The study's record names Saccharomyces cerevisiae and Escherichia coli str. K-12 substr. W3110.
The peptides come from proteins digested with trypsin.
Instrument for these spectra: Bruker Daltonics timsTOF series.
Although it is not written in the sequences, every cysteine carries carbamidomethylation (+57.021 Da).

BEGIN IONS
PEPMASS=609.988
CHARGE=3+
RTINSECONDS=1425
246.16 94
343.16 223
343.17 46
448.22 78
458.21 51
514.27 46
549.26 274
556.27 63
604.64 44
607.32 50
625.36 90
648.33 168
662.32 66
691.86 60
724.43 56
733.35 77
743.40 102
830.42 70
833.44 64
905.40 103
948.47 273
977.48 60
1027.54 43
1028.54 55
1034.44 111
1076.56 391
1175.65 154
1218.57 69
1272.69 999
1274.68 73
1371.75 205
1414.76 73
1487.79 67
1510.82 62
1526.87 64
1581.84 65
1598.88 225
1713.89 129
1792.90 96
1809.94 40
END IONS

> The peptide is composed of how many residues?
17 amino acid residues.

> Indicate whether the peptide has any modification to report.
Modified: yes (carbamylation on the N-terminus).

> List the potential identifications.
[+43.0058]-ADLNVPVKDGKVTSDAR
P(correct): 0.85

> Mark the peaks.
{"246.16": "y2", "448.22": "y4", "549.26": "y5", "648.33": "y6", "833.44": "y8", "948.47": "y9", "1076.56": "y10", "1175.65": "y11", "1272.69": "y12", "1371.75": "y13", "743.40": "y14++", "1598.88": "y15", "1713.89": "y16", "343.16": "b3", "556.27": "b5", "343.17": "y3-H2O", "1581.84": "y15-NH3", "625.36": "int. PVKDGK"}

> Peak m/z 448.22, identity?
Assignment for m/z 448.22: y4, i.e. the last 4 residues (SDAR), charge 1+.

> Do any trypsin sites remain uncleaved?
Uncut after K8 and K11; total 2.